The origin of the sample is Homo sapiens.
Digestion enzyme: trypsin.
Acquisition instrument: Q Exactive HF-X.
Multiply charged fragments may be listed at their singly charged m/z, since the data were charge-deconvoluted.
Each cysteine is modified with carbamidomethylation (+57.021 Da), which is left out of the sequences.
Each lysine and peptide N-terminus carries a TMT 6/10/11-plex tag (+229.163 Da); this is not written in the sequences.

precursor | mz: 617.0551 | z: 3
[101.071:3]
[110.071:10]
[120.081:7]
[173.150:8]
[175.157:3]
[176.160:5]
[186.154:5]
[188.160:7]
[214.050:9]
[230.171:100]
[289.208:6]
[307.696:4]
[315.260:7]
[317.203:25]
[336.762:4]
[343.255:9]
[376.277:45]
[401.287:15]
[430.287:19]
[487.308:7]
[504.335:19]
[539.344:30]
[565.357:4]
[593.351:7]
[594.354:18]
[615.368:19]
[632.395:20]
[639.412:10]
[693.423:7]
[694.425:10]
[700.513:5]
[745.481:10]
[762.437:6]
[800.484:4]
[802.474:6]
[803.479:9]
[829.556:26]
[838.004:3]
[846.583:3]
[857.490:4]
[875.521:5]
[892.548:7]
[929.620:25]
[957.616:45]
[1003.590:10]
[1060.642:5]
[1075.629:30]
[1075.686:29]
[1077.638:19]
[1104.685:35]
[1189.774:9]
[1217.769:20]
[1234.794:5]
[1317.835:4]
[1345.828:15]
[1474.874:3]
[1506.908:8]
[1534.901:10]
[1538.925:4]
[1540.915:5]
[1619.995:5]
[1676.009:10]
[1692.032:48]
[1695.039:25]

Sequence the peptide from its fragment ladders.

With a charge of 3+, the precursor at m/z 617.0551 amounts to 1848.143 Da as a neutral molecule.

y series from the C-terminal end, starting value H2O + H+ (19.018):
y1 376.277: +357.259 = K(+229.16)
y2 504.335: +128.058 = Q
y3 632.395: +128.060 = Q
y4 745.481: +113.086 = L/I
y5 892.548: +147.067 = F
y? 1506.908: +614.360 = a stretch that the mass alone does not identify
Between the last y ion and the whole peptide (MH+): 342.24 = L/I with the terminal +229.16

Reading from the N-terminal end, the b series starts at a proton (1.007):
b1 343.255: +342.248 = L/I with the terminal +229.16
b2 700.513: +357.258 = K(+229.16)
b3 829.556: +129.043 = E
b4 957.616: +128.060 = Q
b5 1104.685: +147.069 = F
b6 1217.769: +113.084 = L/I
b7 1345.828: +128.059 = Q
Gap from the last b ion to MH+ - H2O: 485.31 = maybe K(+229.16) + Q; order not shown

The peptide in the match is IKEQFLQQK, at 1848.144 Da by calculation. The steps do not tell L from I, so the letters chosen there are not shown by the ladders.

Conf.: 0.99
Ion assignments: {"imm. Q": 101.071, "imm. F": 120.081, "intact tag": 230.171, "a1": 315.260, "b1": 343.255, "y1": 376.277, "y2-NH3": 487.308, "y2": 504.335, "y3-NH3": 615.368, "y3": 632.395, "b2": 700.513, "y4": 745.481, "internal KEQF": 762.437, "b3": 829.556, "y5-NH3": 875.521, "y5": 892.548, "a4": 929.620, "b4": 957.616, "b5": 1104.685, "a6": 1189.774, "b6": 1217.769, "a7": 1317.835, "b7": 1345.828, "y8": 1506.908}